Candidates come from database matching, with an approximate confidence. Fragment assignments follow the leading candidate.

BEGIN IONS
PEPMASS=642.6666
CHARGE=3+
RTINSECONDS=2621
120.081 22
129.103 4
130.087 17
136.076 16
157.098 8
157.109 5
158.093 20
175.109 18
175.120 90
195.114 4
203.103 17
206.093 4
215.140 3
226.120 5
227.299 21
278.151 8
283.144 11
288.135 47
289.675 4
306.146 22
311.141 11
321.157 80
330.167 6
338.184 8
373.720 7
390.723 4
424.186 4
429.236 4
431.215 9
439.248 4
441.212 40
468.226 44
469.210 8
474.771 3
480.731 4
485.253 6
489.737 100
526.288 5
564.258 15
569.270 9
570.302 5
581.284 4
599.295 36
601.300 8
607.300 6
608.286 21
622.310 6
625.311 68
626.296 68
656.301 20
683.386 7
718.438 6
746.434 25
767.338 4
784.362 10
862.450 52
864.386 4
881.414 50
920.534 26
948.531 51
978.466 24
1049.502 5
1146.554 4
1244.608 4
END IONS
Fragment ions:
- 136.076: immonium Y
- 157.109: y1-H2O
- 158.093: y1-NH3
- 175.109: a2
- 175.120: y1
- 195.114: internal-PP
- 203.103: b2
- 226.120: internal-PQ
- 321.157: y2-NH3
- 338.184: y2
- 390.723: b7^2
- 439.248: b8^2
- 441.212: y8^2
- 474.771: b9^2
- 480.731: y9-H2O^2
- 489.737: y9^2
- 569.270: y5
- 570.302: b5
- 622.310: y12^2
- 656.301: y6
- 683.386: b6
- 767.338: y7-NH3
- 784.362: y7
- 862.450: y16^2
- 864.386: y8-NH3
- 881.414: y8
- 920.534: a9
- 948.531: b9
- 978.466: y9
- 1049.502: y10
- 1146.554: y11
Match: TTPNRLPPAPPQSGSSYR
Chance of being right: 99%
Modified residues: none | Chemical formula: C83H132N26O27 | Theoretical neutral mass: 1924.9755 Da | Intensity explained: 56% | Bond coverage: 12 of 17 | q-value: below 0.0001

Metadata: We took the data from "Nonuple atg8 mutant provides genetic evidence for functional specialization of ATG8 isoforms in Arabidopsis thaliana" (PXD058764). This one is from Arabidopsis thaliana. The study tests whether the nine ATG8 isoforms of Arabidopsis thaliana have specialised functions, using a nonuple atg8 mutant complemented with single isoforms. Proximity labelling proteomics (TurboID fused to ATG8A or ATG8H, with TurboID alone as control) in seedlings under nitrogen starvation or control medium identifies isoform-specific interactors. Experimental condition: strain: Col-0; material: seedlings, 7-day-old; extract: streptavidin pull-down of biotinylated proteins, on-bead trypsin digest. Proteins were cut into peptides with trypsin. The instrument was Orbitrap Exploris 480, and the fragmentation method was HCD.